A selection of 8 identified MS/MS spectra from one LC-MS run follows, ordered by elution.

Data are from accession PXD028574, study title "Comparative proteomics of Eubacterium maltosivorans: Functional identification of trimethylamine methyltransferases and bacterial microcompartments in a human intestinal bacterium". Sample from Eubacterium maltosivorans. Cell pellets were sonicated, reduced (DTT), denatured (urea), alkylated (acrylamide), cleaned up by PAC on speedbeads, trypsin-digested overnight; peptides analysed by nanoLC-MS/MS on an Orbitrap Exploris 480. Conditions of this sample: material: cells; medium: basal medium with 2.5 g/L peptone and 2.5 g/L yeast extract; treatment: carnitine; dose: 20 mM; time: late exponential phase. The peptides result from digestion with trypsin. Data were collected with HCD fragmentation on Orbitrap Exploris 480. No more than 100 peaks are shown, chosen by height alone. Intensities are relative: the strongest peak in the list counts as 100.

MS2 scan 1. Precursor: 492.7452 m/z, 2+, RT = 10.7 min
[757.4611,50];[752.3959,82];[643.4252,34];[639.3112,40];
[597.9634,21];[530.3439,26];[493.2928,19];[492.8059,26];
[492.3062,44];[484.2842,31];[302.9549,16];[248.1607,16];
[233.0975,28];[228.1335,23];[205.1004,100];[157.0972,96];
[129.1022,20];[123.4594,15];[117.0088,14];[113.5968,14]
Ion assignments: y2 (248.16) | y5 (639.31) | y6 (752.40) | b2 (233.10) | y1-H2O (129.10) | a2 (205.10) | IN internal (228.13)
Best hit: TMINNYTK
Estimated confidence: 90%
Mods: none | Formula: C42H69N11O14S

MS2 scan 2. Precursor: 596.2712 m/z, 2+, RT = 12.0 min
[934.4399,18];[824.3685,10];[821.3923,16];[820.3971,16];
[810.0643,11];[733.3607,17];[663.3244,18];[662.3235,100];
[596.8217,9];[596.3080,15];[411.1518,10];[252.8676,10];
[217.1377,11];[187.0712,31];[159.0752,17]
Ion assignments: y6 (662.32) | y7 (733.36) | y8 (820.40) | y9 (934.44) | b2 (187.07) | a2 (159.08) | y6 isotope (663.32)
Best hit: DAANSAPAFGDR
Estimated confidence: 90%
Mods: none | Formula: C49H74N16O19

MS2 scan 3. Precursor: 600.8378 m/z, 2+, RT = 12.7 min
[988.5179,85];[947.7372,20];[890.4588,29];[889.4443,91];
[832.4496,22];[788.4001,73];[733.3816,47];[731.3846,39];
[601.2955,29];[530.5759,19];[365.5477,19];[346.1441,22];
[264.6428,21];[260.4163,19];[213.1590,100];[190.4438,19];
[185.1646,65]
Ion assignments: y7 (731.38) | y8 (788.40) | y9 (889.44) | y10 (988.52) | b2 (213.16) | a2 (185.16)
Best hit: VLVTGSNGQLGR
Estimated confidence: 90%
Mods: none | Formula: C50H89N17O17

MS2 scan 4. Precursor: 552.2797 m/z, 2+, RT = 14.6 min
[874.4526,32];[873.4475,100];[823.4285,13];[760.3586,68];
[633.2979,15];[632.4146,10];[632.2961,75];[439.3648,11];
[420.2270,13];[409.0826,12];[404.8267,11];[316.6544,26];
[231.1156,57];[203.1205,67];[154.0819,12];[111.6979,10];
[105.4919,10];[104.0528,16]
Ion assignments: y4 (420.23) | y6 (632.30) | y6++ (316.65) | y8 (760.36) | y9 (873.45) | b2 (231.12) | a2 (203.12) | Imm-M (104.05) | y6 isotope (633.30) | y9 isotope (874.45)
Best hit: MVLGAPDTSGR
Estimated confidence: 90%
Mods: none | Formula: C45H78N14O16S

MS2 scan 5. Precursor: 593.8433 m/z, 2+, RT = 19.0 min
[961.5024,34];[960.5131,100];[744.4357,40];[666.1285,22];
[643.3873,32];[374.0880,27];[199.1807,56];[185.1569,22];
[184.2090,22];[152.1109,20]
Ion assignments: y7 (643.39) | y8 (744.44) | y10 (960.51) | a2 (199.18)
Best hit: ILSETGVAAGIR
Estimated confidence: 90%
Mods: none | Formula: C51H91N15O17

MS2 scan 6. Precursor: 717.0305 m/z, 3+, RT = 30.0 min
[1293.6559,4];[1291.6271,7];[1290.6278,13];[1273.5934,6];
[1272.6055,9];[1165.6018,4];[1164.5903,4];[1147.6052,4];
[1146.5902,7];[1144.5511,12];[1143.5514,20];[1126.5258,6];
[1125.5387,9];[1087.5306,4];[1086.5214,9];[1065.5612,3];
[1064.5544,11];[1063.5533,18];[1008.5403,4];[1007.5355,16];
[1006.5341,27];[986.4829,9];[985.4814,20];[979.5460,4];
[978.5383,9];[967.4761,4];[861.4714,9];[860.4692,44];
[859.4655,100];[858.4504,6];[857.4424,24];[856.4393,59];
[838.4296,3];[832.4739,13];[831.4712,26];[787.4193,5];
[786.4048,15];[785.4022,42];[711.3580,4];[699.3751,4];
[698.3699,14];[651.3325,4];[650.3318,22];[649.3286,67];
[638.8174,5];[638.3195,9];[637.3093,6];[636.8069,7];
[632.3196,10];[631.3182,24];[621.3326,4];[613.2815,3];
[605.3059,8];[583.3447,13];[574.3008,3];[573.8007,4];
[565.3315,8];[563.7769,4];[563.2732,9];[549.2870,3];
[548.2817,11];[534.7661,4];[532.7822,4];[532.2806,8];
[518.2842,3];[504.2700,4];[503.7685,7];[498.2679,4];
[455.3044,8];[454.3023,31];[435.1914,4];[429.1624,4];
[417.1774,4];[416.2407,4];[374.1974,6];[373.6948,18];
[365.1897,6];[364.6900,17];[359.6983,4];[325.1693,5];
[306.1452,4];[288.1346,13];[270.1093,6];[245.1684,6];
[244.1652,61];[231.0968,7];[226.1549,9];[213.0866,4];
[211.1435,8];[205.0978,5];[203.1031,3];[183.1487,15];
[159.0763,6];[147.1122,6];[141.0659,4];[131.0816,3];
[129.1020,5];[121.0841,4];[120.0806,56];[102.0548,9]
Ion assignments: y1 (147.11) | y2 (244.17) | y4 (454.30) | y5 (583.34) | y6 (698.37) | y7 (785.40) | y8 (856.44) | y9 (985.48) | y10 (1086.52) | y11 (1143.55) | y12 (1290.63) | b4 (548.28) | b5 (649.33) | b5++ (325.17) | b6++ (373.69) | b7 (859.47) | b8 (1006.53) | b8++ (503.77) | b9 (1063.55) | b9++ (532.28) | b11 (1293.66) | y1-H2O (129.10) | y2-H2O (226.15) | y5-H2O (565.33) | y8-H2O (838.43) | y9-H2O (967.48) | y10-H2O++ (534.77) | y11-H2O (1125.54) | y11-NH3 (1126.53) | y11-H2O++ (563.27) | y12-H2O (1272.61) | y12-NH3 (1273.59) | y12-H2O++ (636.81) | b5-H2O (631.32) | b6-H2O++ (364.69) | b10-H2O (1146.59) | b10-H2O++ (573.80) | b11-H2O++ (638.32) | a5 (621.33) | a7 (831.47) | a8 (978.54) | precursor-NH3+++ (711.36) | GT-CO internal (131.08) | GT-H2O internal (141.07) | GT internal (159.08) | PI-CO internal (183.15) | TE-CO internal (203.10) | FG internal (205.10) | PI internal (211.14) | TE-H2O internal (213.09) | TE internal (231.10) | FGT-H2O internal (288.13) | FGT internal (306.15) | SDEP internal (429.16) | Imm-E (102.05) | Imm-F (120.08) | Imm-F isotope (121.08) | y2 isotope (245.17) | b6-H2O++ isotope (365.19) | b6++ isotope (374.20) | y4 isotope (455.30) | b8++ isotope (504.27) | b9++ isotope (532.78) | b4 isotope (549.29) | y11-H2O++ isotope (563.78) | b10-H2O++ isotope (574.30) | b5-H2O isotope (632.32) | y12-H2O++ isotope (637.31) | b11-H2O++ isotope (638.82) | b5 isotope (650.33) | b5 2nd isotope (651.33) | y6 isotope (699.38) | y7 isotope (786.40) | a7 isotope (832.47) | y8 isotope (857.44) | y8 2nd isotope (858.45) | b7 isotope (860.47) | b7 2nd isotope (861.47) | a8 isotope (979.55) | y9 isotope (986.48) | b8 isotope (1007.54) | b8 2nd isotope (1008.54) | b9 isotope (1064.55) | b9 2nd isotope (1065.56) | y10 isotope (1087.53) | y11 isotope (1144.55) | y12 isotope (1291.63)
Best hit: DRYLTPIFGTEASDEPLPK
Estimated confidence: 99%
Mods: none | Formula: C97H149N23O32

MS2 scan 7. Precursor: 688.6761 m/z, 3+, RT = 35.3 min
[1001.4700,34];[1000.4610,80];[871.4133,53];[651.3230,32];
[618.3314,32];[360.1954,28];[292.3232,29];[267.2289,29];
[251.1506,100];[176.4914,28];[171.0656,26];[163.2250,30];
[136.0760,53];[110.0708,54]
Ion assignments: y3 (360.20) | y8 (871.41) | y9 (1000.46) | b2 (251.15) | Imm-H (110.07) | Imm-Y (136.08) | y9 isotope (1001.47)
Best hit: LHYFLNYIEGSMHVGQR
Estimated confidence: 90%
Mods: none | Formula: C94H138N26O25S

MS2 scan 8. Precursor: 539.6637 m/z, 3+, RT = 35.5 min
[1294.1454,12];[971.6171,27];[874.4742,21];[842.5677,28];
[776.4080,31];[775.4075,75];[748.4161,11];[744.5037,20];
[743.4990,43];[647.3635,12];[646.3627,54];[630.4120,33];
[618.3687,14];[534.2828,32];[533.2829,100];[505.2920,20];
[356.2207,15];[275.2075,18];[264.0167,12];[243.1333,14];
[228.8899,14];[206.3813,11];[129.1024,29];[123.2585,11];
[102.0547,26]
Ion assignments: y2 (275.21) | y5 (630.41) | y6 (743.50) | y7 (842.57) | y8 (971.62) | b5 (533.28) | b6 (646.36) | b7 (775.41) | b8 (874.47) | y1-H2O (129.10) | a6 (618.37) | IE internal (243.13) | Imm-E (102.05) | b5 isotope (534.28) | b6 isotope (647.36) | y6 isotope (744.50) | b7 isotope (776.41)
Best hit: RFASAIEVLEIIKK
Estimated confidence: 90%
Mods: none | Formula: C75H129N19O20